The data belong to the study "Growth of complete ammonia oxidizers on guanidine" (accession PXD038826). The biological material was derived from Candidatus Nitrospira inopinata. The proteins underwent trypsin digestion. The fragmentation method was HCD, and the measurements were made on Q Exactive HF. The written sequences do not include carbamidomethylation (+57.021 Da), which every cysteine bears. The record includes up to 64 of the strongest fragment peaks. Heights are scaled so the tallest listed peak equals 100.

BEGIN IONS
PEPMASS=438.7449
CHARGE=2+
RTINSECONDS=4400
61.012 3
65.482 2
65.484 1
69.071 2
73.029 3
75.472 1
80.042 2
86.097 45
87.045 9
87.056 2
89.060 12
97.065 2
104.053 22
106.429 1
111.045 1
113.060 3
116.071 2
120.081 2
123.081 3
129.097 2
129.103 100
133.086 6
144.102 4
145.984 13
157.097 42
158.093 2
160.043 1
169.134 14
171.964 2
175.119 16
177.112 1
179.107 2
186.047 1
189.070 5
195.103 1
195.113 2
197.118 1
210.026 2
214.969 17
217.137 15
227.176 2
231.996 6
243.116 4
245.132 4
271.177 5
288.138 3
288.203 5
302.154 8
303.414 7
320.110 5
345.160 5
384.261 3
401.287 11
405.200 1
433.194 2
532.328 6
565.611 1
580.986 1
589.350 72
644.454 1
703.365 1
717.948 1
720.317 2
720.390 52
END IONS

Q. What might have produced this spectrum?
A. [Carbamyl]-IMGMLLR
Confidence: 0.90

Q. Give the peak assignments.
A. imm L/I 86.097; imm M 104.053; a(1) 129.103; b(1) 157.097; y(1)-NH3 158.093; y(1) 175.119; internal MG 189.070; internal ML-CO 217.137; internal LL 227.176; internal ML 245.132; y(2)-NH3 271.177; b(2) 288.138; y(2) 288.203; internal GML 302.154; internal MGM 320.110; b(3) 345.160; y(3)-NH3 384.261; y(3) 401.287; internal MGML 433.194; y(4) 532.328; y(5) 589.350; y(6)-NH3 703.365; y(6) 720.390

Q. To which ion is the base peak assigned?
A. m/z 129.103 represents a(1), namely the first residue (I), charge 1+, minus CO.

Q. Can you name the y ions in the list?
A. y1, y2, y3, y4, y5 and y6.

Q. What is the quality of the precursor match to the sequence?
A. The m/z calculates to 438.7433, so the error is +3.6 ppm.